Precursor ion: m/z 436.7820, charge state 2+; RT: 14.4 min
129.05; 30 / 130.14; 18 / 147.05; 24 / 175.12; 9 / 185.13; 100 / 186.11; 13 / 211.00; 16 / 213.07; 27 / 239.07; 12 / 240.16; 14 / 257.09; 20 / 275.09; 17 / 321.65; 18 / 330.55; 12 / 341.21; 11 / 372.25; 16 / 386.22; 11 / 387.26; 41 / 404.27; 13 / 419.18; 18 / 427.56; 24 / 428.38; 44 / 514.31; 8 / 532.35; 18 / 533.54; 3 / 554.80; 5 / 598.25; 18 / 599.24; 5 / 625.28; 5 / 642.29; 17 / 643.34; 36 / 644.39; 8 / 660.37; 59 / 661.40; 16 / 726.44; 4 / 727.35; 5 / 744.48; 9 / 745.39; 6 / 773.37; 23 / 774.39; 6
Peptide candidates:
  VIQKEKK (99%)
Modified residues: none; Theoretical neutral mass: 871.5491 Da; Precursor mass error: +0.4 ppm; Share of listed intensity explained: 73%; Cleavages seen: 6 of 6; From protein: Sodium/potassium-transporting ATPase subunit beta-2 (Atp1b2, P14231); Position in protein: 2-8; Protein's organism: Mus musculus; Order taken from the database: none
Ions assigned: {"a2": 185.13, "y5": 660.37, "y6^2+": 387.26, "y5-NH3": 643.34, "y1-H2O": 129.05, "b2": 213.07, "prec-H2O^2+": 427.56, "y1": 147.05, "y6": 773.37, "y2-H2O": 257.09, "y4": 532.35, "b5": 598.25, "y5-H2O": 642.29, "y2": 275.09, "y5 13C": 661.40, "y3": 404.27, "y5^2+": 330.55, "b3": 341.21, "y3-H2O": 386.22, "y4-H2O": 514.31, "y5-NH3 13C": 644.39, "y6 13C": 774.39, "b5 13C": 599.24, "b6": 726.44, "y4 13C": 533.54}

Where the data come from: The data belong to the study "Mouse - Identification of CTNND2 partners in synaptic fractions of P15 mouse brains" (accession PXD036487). Origin (species): Mus musculus. Sample conditions: strain: Swiss; material: brain synaptic membrane fraction; time: postnatal day 15. Protein cleavage by trypsin. Data were collected with HCD fragmentation on Orbitrap Fusion. Fragments were measured at unit resolution, so match them within 0.5 m/z.